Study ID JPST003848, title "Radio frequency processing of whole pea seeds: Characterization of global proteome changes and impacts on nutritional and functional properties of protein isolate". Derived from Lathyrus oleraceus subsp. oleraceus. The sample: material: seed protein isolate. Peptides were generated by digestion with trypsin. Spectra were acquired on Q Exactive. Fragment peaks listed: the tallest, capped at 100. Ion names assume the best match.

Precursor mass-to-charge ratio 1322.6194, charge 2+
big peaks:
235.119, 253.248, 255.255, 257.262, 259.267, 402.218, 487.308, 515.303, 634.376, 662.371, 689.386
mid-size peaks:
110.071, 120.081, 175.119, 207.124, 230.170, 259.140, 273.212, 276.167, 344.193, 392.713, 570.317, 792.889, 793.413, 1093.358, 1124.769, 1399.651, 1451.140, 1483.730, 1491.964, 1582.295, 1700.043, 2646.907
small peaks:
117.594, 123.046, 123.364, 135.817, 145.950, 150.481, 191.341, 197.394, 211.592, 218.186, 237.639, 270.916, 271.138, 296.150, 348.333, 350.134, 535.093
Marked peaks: 175.119 [y1] | 276.167 [y2] | 402.218 [b2] | 515.303 [b3] | 662.371 [b4] | 793.413 [b5] | 259.140 [y2-NH3] | 487.308 [a3] | 634.376 [a4] | 110.071 [H immonium] | 120.081 [F immonium] | 230.170 [tag ion]
Best candidate: [TMT6plex]-DGIFMPHWNM[Oxidation]NANSVM[Oxidation]YVTR - fairly confident
Elemental formula: C113[13C]4H175N30[15N]O33S3; Monoisotopic mass: 2643.2235 Da; Mass error: +0.3 ppm; Share of listed intensity explained: 44%; Protein's organism: Pisum sativum; Neutral mass: 2643.224 Da